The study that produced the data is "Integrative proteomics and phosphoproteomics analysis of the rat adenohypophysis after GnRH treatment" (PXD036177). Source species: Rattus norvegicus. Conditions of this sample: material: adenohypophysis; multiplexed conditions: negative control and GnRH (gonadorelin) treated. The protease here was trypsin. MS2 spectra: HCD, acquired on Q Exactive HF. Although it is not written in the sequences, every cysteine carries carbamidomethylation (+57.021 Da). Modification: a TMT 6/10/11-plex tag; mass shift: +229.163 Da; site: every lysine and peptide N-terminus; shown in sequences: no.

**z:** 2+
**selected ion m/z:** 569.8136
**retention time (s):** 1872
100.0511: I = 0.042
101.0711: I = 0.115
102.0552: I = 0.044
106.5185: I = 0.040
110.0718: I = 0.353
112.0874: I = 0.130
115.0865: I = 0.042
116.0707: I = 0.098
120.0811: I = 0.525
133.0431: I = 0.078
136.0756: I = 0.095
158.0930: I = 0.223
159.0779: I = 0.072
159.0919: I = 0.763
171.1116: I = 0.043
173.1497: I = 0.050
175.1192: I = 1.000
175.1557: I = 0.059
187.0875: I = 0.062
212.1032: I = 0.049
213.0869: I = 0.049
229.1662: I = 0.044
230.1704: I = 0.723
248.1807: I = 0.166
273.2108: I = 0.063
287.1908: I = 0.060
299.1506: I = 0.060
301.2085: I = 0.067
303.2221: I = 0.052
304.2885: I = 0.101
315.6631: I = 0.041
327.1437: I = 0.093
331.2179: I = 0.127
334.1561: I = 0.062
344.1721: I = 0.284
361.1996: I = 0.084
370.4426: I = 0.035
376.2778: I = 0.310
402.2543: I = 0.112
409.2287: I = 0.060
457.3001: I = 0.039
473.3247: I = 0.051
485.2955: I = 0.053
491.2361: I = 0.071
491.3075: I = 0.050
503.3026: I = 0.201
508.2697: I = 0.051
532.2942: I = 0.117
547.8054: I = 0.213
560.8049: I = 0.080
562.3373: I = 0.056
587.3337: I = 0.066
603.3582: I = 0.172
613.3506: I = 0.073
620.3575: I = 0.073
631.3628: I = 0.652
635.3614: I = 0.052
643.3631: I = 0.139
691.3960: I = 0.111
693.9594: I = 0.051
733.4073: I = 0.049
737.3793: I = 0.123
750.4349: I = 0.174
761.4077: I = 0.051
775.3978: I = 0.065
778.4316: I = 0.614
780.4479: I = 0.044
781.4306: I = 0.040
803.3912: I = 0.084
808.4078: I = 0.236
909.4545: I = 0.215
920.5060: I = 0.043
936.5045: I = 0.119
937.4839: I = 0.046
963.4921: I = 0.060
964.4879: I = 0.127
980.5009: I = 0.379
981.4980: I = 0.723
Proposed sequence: TATQFWR
Probability: 0.99
Monoisotopic mass: 1137.6134 Da; Explained intensity: 55%; Backbone bonds with an ion: 6 of 6; Residues whose order the peaks leave open: none
Fragment ions: 175.1192 [y(1)]; 361.1996 [y(2)]; 508.2697 [y(3)]; 737.3793 [y(5)]; 808.4078 [y(6)]; 331.2179 [b(1)]; 402.2543 [b(2)]; 503.3026 [b(3)]; 631.3628 [b(4)]; 778.4316 [b(5)]; 158.0930 [y(1)-NH3]; 344.1721 [y(2)-NH3]; 491.2361 [y(3)-NH3]; 485.2955 [b(3)-H2O]; 613.3506 [b(4)-H2O]; 761.4077 [b(5)-NH3]; 303.2221 [a(1)]; 750.4349 [a(5)]; 560.8049 [precursor-H2O++]; 334.1561 [internal FW]; 101.0711 [Imm-Q]; 112.0874 [Imm-R-NH3]; 120.0811 [Imm-F]; 159.0919 [Imm-W]; 230.1704 [intact tag]